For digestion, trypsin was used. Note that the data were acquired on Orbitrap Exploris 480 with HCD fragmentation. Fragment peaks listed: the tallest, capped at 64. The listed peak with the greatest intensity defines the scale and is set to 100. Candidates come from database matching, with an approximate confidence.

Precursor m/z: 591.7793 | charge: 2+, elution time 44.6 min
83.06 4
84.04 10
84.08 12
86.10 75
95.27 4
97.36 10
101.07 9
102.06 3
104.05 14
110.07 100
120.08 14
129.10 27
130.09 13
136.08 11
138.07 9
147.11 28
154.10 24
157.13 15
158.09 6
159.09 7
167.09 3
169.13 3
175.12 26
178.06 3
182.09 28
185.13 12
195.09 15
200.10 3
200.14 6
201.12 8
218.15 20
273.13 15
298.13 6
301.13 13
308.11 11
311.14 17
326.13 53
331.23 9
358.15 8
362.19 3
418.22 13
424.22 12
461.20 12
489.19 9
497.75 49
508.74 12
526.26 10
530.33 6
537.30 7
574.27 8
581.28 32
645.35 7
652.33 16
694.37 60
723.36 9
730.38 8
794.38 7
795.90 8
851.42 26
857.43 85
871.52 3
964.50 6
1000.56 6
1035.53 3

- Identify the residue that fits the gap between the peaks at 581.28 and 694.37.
  Gap 113.09: leucine or isoleucine (L/I), residue mass 113.08.

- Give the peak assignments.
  {"y(1)": 175.12, "y(3)": 418.22, "y(4)": 581.28, "y(5)": 694.37, "y(6)": 857.43, "y(7)++": 497.75, "y(8)++": 526.26, "b(3)": 326.13, "b(4)": 489.19, "y(1)-NH3": 158.09, "b(3)-H2O": 308.11, "a(3)": 298.13, "a(4)": 461.20, "internal GH-CO": 167.09, "internal GH": 195.09, "internal HY-CO": 273.13, "internal HY": 301.13, "internal GHY": 358.15, "imm L/I": 86.10, "imm M": 104.05, "imm H": 110.07, "imm Y": 136.08, "imm W": 159.09}

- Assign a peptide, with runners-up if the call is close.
  MGHYIYGWR
P(correct): 0.99